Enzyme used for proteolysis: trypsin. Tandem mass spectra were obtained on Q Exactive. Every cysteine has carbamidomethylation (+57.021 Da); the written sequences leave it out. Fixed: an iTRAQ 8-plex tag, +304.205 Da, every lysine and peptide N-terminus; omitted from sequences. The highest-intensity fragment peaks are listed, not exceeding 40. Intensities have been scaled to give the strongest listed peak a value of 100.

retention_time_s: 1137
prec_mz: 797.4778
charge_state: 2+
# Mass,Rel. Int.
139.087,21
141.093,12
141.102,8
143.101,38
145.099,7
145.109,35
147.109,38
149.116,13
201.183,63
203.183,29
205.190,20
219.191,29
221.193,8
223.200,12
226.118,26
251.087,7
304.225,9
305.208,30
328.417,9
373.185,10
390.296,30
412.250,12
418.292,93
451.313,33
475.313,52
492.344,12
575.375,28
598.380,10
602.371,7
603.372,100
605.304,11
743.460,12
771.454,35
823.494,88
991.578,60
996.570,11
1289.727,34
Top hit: IGQPAPQFK, probability 98%
Formula: C60[13C]14H120N18[15N]2O18; Error: -5.6 ppm; Explained intensity: 60%; Taxon: Ctenopharyngodon idella; Neutral mass: 1592.941 Da; Order taken from the database: P4-A5, P6-Q7
Fragment annotation: b3 (603.372), b1 (418.292), y4 (823.494), y6 (991.578), b2 (475.313), b5 (771.454), y1 (451.313), cleaved tag (305.208), a1 (390.296), a3 (575.375), internal QP (226.118), y4 2+ (412.250), a5 (743.460), b7 (996.570), y2 (598.380), internal PQF (373.185)